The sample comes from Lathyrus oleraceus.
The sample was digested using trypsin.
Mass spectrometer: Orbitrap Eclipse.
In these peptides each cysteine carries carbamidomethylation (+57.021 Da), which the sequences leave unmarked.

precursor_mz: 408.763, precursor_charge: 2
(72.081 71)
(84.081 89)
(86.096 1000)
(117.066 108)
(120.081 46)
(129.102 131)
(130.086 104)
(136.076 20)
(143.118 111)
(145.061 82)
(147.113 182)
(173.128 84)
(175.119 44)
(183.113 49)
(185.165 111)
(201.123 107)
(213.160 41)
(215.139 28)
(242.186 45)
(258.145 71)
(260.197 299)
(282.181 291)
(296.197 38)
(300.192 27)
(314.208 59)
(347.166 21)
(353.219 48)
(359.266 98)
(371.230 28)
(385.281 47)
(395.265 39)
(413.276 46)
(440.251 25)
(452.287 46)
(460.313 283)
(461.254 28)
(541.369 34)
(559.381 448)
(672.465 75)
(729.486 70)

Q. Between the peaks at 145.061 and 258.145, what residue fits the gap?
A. Here the gap is 113.084, a match for leucine or isoleucine (L/I) with its residue mass of 113.084.

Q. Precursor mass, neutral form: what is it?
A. 815.511 Da. Working: subtract the proton mass 1.00728 from the m/z, then multiply by 2.

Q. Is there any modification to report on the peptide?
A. No modifications to list.

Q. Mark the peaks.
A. 72.081 -> Imm-V | 84.081 -> Imm-K-17 | 86.096 -> Imm-L/I | 117.066 -> a2 | 129.102 -> y1-18 | 130.086 -> y1-17 | 145.061 -> b2 | 147.113 -> y1 | 173.128 -> int. VT-28 | 183.113 -> int. VT-18 | 185.165 -> int. IV-28 | 201.123 -> int. VT | 213.160 -> int. IV | 242.186 -> y2-18 | 258.145 -> b3 | 260.197 -> y2 | 282.181 -> int. VTV-18 | 296.197 -> int. IVT-18 | 300.192 -> int. VTV | 314.208 -> int. IVT | 359.266 -> y3 | 371.230 -> int. GIVT | 413.276 -> int. IVTV | 440.251 -> b5-18 | 460.313 -> y4 | 541.369 -> y5-18 | 559.381 -> y5 | 672.465 -> y6 | 729.486 -> y7

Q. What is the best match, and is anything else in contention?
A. SGIVTVIK
Confidence: confident

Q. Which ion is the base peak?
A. The identity of the m/z 86.096 peak is Imm-L/I: the immonium ion of leucine or isoleucine.

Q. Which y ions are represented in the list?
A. y1, y2, y3, y4, y5, y6 and y7.

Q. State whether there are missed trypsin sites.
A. No site was missed.

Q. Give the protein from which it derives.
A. Glucose-1-phosphate adenylyltransferase (KIW84_053106, A0A9D5AFT4, Pisum sativum), residues 499 to 506; the same sequence is also encoded elsewhere (other genes: 1).